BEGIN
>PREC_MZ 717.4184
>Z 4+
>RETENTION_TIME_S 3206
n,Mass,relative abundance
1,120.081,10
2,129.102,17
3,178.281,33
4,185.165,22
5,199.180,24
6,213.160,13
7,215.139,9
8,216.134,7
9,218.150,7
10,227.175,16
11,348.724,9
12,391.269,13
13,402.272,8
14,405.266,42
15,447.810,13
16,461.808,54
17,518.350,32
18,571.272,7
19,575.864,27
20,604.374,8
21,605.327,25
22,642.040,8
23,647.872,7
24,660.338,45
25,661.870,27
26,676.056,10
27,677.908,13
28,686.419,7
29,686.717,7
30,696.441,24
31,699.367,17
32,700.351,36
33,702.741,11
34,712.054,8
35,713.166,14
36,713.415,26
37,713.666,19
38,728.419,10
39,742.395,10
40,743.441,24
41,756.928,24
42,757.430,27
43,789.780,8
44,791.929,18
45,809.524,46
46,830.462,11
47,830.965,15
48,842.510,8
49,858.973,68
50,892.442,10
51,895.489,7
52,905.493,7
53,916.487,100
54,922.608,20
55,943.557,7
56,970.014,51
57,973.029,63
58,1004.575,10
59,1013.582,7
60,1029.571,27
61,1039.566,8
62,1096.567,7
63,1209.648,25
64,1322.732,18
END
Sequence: SKKPAALIILDGFGLRNETVGNAVALAK - 99%
Mass error: +0.2 ppm | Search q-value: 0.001 | From protein: 2,3-bisphosphoglycerate-independent phosphoglycerate mutase (gpmI, P39773) | Position in protein: 2-29
What each peak is: y2 218.150; y4 402.272; y7 686.419; y8 743.441; y9 842.510; y10 943.557; y14^2+ 728.419; y15^2+ 756.928; y16^2+ 830.462; y17^2+ 858.973; y18^2+ 916.487; y19^2+ 973.029; y20^2+ 1029.571; y20^3+ 686.717; b2 216.134; b7 696.441; b7^2+ 348.724; b8 809.524; b8^2+ 405.266; b9 922.608; b9^2+ 461.808; b10^2+ 518.350; b11^2+ 575.864; b12^2+ 604.374; b13^2+ 677.908; b18^3+ 642.040; y1-H2O 129.102; b19-NH3^2+ 1004.575; parent-NH3^4+ 713.166; internal-LI-CO 199.180; internal-LI 227.175; imm F 120.081; parent-NH3^4+ isotope 713.415; parent-NH3^4+ 2nd isotope 713.666; y15^2+ isotope 757.430; y16^2+ isotope 830.965

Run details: Species sampled: Bacillus subtilis subsp. subtilis str. 168. Recorded for this sample: strain: 168; material: cells, soluble proteome; treatment: in-cell crosslinking with DSSO; extract: crosslinked peptides enriched by cation exchange and size exclusion chromatography. The protease used was trypsin. Mass spectrometer used: Orbitrap Fusion Lumos.